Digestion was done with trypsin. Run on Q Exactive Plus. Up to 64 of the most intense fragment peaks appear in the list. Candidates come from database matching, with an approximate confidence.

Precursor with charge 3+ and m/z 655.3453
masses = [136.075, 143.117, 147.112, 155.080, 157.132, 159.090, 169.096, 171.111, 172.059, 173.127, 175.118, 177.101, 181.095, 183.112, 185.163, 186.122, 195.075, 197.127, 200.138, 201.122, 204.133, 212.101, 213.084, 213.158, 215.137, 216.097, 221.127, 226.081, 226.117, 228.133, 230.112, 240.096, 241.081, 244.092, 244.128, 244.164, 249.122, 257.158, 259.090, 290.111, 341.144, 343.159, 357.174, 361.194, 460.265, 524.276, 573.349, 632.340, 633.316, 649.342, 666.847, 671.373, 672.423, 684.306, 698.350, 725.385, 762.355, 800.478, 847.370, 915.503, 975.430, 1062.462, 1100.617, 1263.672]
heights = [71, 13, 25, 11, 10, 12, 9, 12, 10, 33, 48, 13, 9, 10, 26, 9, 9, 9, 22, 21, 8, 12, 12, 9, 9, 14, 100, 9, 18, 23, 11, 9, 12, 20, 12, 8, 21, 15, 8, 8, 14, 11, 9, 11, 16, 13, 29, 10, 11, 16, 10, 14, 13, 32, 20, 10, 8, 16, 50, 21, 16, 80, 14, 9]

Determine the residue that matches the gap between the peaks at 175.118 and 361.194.
Peak-to-peak difference 186.076; matches tryptophan (W), residue mass 186.079.

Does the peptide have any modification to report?
None.

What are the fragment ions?
y1	175.118
y2	361.194
y3	460.265
y4	573.349
y5	672.423
y6	800.478
y7	915.503
y9	1100.617
y10	1263.672
y10++	632.340
b2-H2O	240.096
b2-NH3	241.081
b3-H2O	341.144
b6-NH3	684.306
b7-NH3	847.370
a2	230.112
parent-H2O+++	649.342
internal-DQV	343.159
Imm-Y	136.075
Imm-W	159.090

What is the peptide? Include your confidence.
QETVDKYGKDQVLVWR
Confidence: very high, 99%
Also possible: -

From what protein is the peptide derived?
Phosphoglycerate mutase (PGAM_6, B7FU06), residues 127 to 142.

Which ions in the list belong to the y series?
y1, y2, y3, y4, y5, y6, y7, y9 and y10.

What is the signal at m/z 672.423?
m/z 672.423 represents y5, namely the last 5 residues (VLVWR), charge 1+.